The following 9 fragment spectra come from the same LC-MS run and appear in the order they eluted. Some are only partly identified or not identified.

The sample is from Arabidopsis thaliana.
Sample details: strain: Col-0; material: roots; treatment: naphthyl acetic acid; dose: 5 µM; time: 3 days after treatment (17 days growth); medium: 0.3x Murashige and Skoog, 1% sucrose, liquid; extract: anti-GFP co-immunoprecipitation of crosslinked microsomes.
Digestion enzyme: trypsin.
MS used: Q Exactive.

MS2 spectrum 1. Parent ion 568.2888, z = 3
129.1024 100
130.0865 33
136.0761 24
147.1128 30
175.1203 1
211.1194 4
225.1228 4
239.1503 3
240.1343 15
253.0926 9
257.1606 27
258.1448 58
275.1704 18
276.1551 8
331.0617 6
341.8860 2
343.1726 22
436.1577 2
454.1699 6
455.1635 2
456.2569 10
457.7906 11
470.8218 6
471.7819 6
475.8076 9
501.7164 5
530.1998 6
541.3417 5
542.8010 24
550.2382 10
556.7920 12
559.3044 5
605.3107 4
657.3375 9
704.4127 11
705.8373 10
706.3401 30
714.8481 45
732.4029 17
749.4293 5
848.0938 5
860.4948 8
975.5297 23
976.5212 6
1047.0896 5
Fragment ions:
  129.10 y1-18
  130.09 y1-17
  136.08 Y immonium
  147.11 y1
  211.12 b2-17
  253.09 internal-DH
  257.16 y2-18
  258.14 y2-17
  275.17 y2
  343.17 b3
  454.17 internal-DHNS
  456.26 b4
  556.79 b9^2
  605.31 b10-17^2
  657.34 b11^2
  704.41 a6
  705.84 b12-18^2
  706.34 b12-17^2
  714.85 b12^2
  732.40 b6
  860.49 b7
  975.53 b8
Best match: ARDLLYKDHNSDQK (prob. 0.99)

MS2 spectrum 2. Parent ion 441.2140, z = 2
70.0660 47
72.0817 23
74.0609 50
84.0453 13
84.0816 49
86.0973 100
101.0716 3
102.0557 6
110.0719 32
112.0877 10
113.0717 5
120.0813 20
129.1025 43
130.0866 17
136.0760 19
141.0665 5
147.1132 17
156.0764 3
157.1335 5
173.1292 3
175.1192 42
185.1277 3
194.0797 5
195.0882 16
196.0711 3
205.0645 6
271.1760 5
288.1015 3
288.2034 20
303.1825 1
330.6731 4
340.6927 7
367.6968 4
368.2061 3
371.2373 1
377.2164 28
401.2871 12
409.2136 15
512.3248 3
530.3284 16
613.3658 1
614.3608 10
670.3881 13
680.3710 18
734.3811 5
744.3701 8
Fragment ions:
  84.05 E-18 immonium
  86.10 L/I immonium
  102.06 E immonium
  112.09 R-17 immonium
  141.07 b2-64
  175.12 y1
  205.06 b2
  271.18 y2-17
  288.10 b3-64
  288.20 y2
  330.67 y5-17^2
  367.70 y6^2
  401.29 y3
  409.21 parent-64^2
  512.32 y4-18
  530.33 y4
  613.37 y5-64
  670.39 y6-64
  734.38 y6
Best match: M(ox)GM(ox)ELLR (prob. 0.99)

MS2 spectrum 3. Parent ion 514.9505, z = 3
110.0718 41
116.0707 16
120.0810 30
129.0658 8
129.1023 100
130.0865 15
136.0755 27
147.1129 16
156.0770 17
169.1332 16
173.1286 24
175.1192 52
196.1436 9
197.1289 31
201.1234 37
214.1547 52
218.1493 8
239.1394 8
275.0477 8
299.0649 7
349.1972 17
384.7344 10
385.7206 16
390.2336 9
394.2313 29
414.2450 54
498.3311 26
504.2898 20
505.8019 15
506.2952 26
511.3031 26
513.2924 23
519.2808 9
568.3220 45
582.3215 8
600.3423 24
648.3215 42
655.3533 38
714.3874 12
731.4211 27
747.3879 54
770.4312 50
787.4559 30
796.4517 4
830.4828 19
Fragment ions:
  129.10 b2^2
  130.09 y1-17
  147.11 y1
  201.12 y2-17
  218.15 y2
  349.20 b6^2
  390.23 y4
  519.28 y5
  582.32 b5-18
  600.34 b5
  648.32 y6
  747.39 y7
  796.45 b7
Best match: KKDLDPVVEETAAK (prob. 0.99)

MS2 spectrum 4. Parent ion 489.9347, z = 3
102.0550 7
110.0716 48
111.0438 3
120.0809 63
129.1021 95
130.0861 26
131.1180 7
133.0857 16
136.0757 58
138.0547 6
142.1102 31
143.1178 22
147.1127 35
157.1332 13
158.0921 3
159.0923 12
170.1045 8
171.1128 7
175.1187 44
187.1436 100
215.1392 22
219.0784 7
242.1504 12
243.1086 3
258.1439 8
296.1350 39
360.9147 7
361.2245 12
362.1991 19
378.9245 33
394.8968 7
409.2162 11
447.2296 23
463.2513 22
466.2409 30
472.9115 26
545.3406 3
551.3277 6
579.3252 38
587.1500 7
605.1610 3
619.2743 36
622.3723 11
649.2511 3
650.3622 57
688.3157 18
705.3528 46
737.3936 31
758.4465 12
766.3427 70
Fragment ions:
  110.07 H immonium
  129.10 y1-18
  130.09 y1-17
  147.11 y1
  242.15 internal-GLA
  258.14 y2-17
  296.14 b3
  362.20 y3
  409.22 b4
  463.25 y4
  466.24 b5
  551.33 a6
  579.33 b6
  650.36 b7
  705.35 y6
Best match: ASHIGLAINQTSQK (prob. 0.99)

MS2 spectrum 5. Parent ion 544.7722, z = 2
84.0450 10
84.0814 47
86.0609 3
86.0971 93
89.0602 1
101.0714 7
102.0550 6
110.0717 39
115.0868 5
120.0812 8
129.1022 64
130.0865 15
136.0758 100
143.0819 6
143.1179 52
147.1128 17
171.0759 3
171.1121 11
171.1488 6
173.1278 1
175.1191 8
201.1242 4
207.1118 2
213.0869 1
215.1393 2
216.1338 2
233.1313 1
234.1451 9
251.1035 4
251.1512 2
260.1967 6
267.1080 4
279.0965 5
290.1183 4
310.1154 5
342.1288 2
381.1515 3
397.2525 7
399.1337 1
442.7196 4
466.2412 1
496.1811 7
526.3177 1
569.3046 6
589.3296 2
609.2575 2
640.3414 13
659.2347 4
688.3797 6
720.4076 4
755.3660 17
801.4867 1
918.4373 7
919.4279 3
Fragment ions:
  84.08 K-17 immonium
  86.10 L/I immonium
  110.07 H immonium
  129.10 y1-18
  130.09 y1-17
  136.08 Y immonium
  143.12 a2
  147.11 y1
  171.11 b2
  251.10 internal-YD-28
  251.15 internal-HI
  260.20 y2
  279.10 internal-YD
  310.12 internal-GDH
  381.15 internal-AGDH
  397.25 y3
  569.30 y5
  640.34 y6
  755.37 y7
  918.44 y8
Best match: GLYDAGDHIK (prob. 0.99)

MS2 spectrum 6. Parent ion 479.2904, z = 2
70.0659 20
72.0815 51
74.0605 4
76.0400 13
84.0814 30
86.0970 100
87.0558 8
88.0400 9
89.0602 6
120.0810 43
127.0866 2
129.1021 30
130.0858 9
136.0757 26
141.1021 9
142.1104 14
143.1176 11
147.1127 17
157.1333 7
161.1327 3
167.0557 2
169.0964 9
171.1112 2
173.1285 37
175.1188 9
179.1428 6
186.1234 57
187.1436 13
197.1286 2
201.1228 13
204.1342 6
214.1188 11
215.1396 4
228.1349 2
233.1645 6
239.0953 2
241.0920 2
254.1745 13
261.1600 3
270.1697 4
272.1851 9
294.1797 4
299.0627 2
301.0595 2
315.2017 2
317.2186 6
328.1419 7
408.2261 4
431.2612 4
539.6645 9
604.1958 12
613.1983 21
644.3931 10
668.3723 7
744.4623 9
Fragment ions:
  72.08 V immonium
  74.06 T immonium
  84.08 K-17 immonium
  86.10 L/I immonium
  87.06 a1
  129.10 y1-18
  130.09 y1-17
  147.11 y1
  186.12 a2
  204.13 y2
  214.12 b2
  317.22 y3
  431.26 y4
  744.46 y7
Best match: NVVTLNLGK (prob. 0.98)

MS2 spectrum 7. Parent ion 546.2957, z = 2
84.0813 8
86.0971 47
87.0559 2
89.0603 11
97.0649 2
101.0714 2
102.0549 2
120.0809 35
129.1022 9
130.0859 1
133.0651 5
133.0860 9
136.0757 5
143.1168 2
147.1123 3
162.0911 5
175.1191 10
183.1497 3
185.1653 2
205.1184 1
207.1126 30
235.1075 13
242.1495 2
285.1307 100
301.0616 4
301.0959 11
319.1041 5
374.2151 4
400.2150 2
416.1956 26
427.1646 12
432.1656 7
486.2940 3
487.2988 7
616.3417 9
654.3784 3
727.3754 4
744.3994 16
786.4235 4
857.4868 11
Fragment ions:
  86.10 L/I immonium
  101.07 Q immonium
  102.05 E immonium
  120.08 F immonium
  175.12 y1
  207.11 a2
  235.11 b2
  242.15 internal-IQ
  374.22 y3
  487.30 y4
  616.34 y5
  727.38 y6-17
  744.40 y6
  857.49 y7
Best match: SFIQEIAQR (prob. 0.99)

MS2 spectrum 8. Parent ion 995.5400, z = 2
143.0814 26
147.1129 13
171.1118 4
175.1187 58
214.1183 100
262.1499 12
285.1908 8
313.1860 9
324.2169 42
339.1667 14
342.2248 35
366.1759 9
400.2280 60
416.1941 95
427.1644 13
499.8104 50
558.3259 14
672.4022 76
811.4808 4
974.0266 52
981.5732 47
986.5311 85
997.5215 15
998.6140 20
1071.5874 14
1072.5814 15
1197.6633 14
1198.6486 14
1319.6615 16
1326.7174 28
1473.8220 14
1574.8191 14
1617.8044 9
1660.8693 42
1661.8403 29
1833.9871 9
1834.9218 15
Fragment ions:
  143.08 b2
  171.11 internal-AV
  175.12 y1
  214.12 b3
  262.15 y2
  285.19 a4
  313.19 b4
  499.81 y9^2
  558.33 y5-17
  672.40 y6
  811.48 y7-17
  981.57 y9-17
  986.53 parent-18^2
  998.61 y9
  1197.66 y11-17
  1660.87 y15-17
Best match: AAAVSTFQSEGLRPTLVSR (prob. 0.90)

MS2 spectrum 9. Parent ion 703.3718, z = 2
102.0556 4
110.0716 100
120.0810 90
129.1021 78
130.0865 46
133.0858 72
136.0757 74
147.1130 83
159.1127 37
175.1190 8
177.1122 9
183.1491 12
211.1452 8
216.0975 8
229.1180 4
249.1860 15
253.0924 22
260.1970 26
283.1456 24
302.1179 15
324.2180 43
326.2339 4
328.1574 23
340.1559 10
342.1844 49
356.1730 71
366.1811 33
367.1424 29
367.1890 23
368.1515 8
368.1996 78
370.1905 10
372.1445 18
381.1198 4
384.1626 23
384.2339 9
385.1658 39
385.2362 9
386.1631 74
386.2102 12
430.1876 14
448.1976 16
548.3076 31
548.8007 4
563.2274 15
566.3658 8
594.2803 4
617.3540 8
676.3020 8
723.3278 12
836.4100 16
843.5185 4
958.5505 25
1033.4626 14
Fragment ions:
  102.06 E immonium
  110.07 H immonium
  120.08 F immonium
  129.10 y1-18
  130.09 y1-17
  136.08 Y immonium
  147.11 y1
  260.20 y2
  283.15 a2
  430.19 b3-18
  448.20 b3
  548.31 y9^2
  563.23 b4
  617.35 y5
  676.30 b5
  843.52 y7
  958.55 y8
  1033.46 b8
Best match: FYHDLIDELLK (prob. 0.50); alternatively FYHDLIDELIK (prob. 0.50)
Mass alone cannot separate the I and L versions.